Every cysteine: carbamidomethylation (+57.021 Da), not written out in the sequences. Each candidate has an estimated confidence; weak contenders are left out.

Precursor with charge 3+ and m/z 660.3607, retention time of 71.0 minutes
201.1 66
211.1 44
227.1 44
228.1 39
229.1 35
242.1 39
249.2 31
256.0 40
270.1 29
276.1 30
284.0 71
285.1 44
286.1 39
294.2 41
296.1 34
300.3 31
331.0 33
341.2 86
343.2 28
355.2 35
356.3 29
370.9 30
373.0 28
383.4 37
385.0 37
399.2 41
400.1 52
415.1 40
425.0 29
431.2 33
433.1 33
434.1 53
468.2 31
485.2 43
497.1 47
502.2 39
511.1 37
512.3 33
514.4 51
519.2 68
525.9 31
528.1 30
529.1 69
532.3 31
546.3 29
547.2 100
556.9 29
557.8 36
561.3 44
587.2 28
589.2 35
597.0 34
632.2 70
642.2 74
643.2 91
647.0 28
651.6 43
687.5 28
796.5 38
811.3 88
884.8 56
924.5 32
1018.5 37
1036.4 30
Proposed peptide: AGINELNVMLQDILNPPK
Est. probability: 0.99
Mods: none | Formula: C87H147N23O27S | Monoisotopic mass: 1978.0557 Da | Precursor mass error: +2.3 ppm | Explained intensity: 13% | Bond coverage: 6 of 17 | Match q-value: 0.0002 | Protein match: ATP-dependent RecD2 DNA helicase (recD2, O34481) | Location: 589-606 | Organism: Bacillus subtilis | Stretches of unproven order: A1-I3, N4-E5, L6-V8, M9-L10, D12-N15, P16-K18
Annotation: {"242.1": "b3", "341.2": "y3", "485.2": "b5", "528.1": "b10^2+", "796.5": "y7", "811.3": "b8", "924.5": "y8"}

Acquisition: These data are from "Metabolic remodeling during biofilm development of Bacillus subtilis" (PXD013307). Sample source (organism): Bacillus subtilis subsp. subtilis NCIB 3610 = ATCC 6051 = DSM 10. Protein cleavage by trypsin. The spectra were recorded with HCD fragmentation. Low-resolution MS/MS; allow 0.5 m/z on fragment masses.